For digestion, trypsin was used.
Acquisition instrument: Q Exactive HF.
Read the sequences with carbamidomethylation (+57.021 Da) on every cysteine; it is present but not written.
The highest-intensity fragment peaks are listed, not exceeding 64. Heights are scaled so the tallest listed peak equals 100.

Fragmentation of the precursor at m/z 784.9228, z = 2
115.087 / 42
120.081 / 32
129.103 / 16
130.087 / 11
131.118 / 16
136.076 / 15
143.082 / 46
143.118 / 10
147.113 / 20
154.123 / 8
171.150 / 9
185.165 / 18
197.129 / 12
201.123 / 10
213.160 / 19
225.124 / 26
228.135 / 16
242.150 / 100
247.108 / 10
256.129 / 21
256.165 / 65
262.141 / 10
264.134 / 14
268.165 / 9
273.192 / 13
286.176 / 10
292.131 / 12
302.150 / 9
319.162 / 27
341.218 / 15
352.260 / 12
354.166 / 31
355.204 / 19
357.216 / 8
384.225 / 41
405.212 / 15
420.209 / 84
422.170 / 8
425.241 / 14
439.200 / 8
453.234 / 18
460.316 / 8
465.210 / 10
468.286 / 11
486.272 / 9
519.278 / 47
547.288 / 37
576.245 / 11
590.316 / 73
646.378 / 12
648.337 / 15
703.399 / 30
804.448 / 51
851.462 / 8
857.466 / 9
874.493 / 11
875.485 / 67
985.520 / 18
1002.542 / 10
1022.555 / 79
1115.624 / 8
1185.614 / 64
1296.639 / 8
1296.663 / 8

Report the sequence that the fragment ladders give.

The 2+ precursor ion, m/z 784.9228, has neutral mass 1567.831 Da.

Beginning at water plus a proton (19.018), read the y ions from the C-terminus:
y1 147.113: +128.095 = K
y2 262.141: +115.028 = D
y3 319.162: +57.021 = G
y4 420.209: +101.047 = T
y5 519.278: +99.069 = V
y6 590.316: +71.038 = A
y7 703.399: +113.083 = L/I
y8 804.448: +101.049 = T
y9 875.485: +71.037 = A
y10 1022.555: +147.070 = F
y11 1185.614: +163.059 = Y
Gap between the last y ion and the whole peptide (MH+): 383.22 = a gap, left open

b series read N-terminus first; origin at a proton (1.007):
b? 143.082: +142.075 = a mass that would fit A + A
b? 256.165: +113.083 = L/I
b? 384.225: +128.060 = Q
b? 547.288: +163.063 = Y

Putting the steps together: <gap 142.075>LQYFATLAVTGDK. This is not a full sequence. Mass does not tell L from I, so L stands for either.

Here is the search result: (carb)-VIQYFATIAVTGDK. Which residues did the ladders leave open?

The gap of 142.075 is (carb)-V, calculated 142.074.
Its calculated mass is 1567.825 Da, and the precursor gives 1567.831.

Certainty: good, 90%
Peak annotations: a1 = 115.087, immonium F = 120.081, y1-H2O = 129.103, y1-NH3 = 130.087, immonium Y = 136.076, b1 = 143.082, y1 = 147.113, VT internal = 201.123, IQ internal = 242.150, b2 = 256.165, y2 = 262.141, QY-CO internal = 264.134, ATI-H2O internal = 268.165, ATI internal = 286.176, QY internal = 292.131, y3 = 319.162, ATIA internal = 357.216, b3 = 384.225, IQY internal = 405.212, y4 = 420.209, QYF internal = 439.200, y5 = 519.278, b4 = 547.288, y6 = 590.316, y12-H2O 2+ = 648.337, y7 = 703.399, y8 = 804.448, y9 = 875.485, y10 = 1022.555, y11 = 1185.614, y12-NH3 = 1296.639